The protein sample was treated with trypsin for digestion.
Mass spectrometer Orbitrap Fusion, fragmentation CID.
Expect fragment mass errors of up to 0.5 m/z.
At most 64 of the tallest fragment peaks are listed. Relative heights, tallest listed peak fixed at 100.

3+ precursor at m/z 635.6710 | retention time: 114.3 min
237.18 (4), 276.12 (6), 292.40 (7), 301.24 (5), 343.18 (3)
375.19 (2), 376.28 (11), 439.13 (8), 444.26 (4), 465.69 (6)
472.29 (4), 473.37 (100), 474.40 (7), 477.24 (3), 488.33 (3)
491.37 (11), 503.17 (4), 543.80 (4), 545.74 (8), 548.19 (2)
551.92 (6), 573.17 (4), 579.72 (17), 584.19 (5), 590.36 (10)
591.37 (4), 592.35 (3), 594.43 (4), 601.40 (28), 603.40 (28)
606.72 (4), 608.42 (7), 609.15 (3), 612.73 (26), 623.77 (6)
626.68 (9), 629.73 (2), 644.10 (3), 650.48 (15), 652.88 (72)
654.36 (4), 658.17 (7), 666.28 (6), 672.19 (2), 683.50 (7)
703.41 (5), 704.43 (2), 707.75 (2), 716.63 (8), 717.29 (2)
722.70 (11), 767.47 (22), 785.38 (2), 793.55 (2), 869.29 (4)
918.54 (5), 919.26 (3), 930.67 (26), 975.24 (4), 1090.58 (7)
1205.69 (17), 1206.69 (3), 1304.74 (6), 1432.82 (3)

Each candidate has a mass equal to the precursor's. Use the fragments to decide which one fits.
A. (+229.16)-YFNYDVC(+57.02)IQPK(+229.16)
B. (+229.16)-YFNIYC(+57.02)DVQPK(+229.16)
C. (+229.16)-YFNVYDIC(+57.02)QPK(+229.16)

Choice B ((+229.16)-YFNIYC(+57.02)DVQPK(+229.16)). Compare the matched b and y ions: 10 for A, 16 for B and 10 for C.

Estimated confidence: very strong, 99%
Peaks accounted for: {"237.18": "y2 2+", "301.24": "y3 2+", "376.28": "y1", "473.37": "y2", "474.40": "y2 13C", "488.33": "y6 2+", "545.74": "b6 2+", "594.43": "b7-H2O 2+", "601.40": "y3", "603.40": "b7 2+", "626.68": "y8 2+", "652.88": "b8 2+", "654.36": "b3", "716.63": "b9 2+", "767.47": "b4", "930.67": "b5", "1090.58": "b6", "1205.69": "b7", "1206.69": "b7 13C", "1304.74": "b8", "1432.82": "b9"}